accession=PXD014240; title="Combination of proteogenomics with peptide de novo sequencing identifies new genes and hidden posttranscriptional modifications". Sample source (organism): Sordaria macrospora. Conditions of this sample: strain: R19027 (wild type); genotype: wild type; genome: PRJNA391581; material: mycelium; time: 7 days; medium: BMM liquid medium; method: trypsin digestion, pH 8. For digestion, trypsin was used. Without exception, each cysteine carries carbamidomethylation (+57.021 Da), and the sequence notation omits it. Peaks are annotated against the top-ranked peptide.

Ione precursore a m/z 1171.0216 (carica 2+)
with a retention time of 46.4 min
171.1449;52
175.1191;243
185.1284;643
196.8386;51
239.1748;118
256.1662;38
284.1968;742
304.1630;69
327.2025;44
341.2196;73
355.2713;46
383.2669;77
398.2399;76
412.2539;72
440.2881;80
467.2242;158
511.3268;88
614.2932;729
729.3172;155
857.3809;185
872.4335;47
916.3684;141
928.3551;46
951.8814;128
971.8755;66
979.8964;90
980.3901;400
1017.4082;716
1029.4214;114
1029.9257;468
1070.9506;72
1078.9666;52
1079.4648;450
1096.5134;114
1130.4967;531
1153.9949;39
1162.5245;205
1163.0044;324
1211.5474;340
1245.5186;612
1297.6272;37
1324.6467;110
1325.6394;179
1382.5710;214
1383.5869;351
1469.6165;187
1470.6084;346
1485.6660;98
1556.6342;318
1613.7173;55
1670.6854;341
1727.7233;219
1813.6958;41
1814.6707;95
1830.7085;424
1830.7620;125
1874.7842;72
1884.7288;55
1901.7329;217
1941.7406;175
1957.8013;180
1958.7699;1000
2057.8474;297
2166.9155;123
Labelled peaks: 1958.7699 = y16; 284.1968 = b3; 614.2932 = y4; 1017.4082 = y7; 185.1284 = b2; 1245.5186 = y9; 1130.4967 = y8; 1830.7085 = y14; 1670.6854 = y13; 1211.5474 = b12; 1556.6342 = y12; 2057.8474 = y17; 175.1191 = y1; 1727.7233 = b16; 1901.7329 = y15; 1382.5710 = y10; 1162.5245 = parent-NH3^2; 1469.6165 = y11; 857.3809 = y6; 1941.7406 = y16-NH3; 467.2242 = y3; 729.3172 = y5; 2166.9155 = b19; 1096.5134 = b11; 1029.4214 = y17^2; 1324.6467 = b13; 979.8964 = y16^2; 511.3268 = b6; 440.2881 = b5; 383.2669 = b4; 1874.7842 = b17; 304.1630 = y2; 1884.7288 = y15-NH3; 1078.9666 = y18^2; 872.4335 = b9; 355.2713 = a4; 327.2025 = int. VVGA; 1813.6958 = y14-NH3; 256.1662 = int. VVG
ID: AIVVGACNSSHDICQDFYER
Confidence: 0.99
PTMs: only the fixed ones; Monoisotopic mass: 2340.0263 Da; Precursor error: +1.0 ppm; Backbone bonds with an ion: 18 of 19; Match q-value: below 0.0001; Protein: FAD/NAD(P)-binding domain-containing protein (SMACR_05687, A0A8S8ZW16)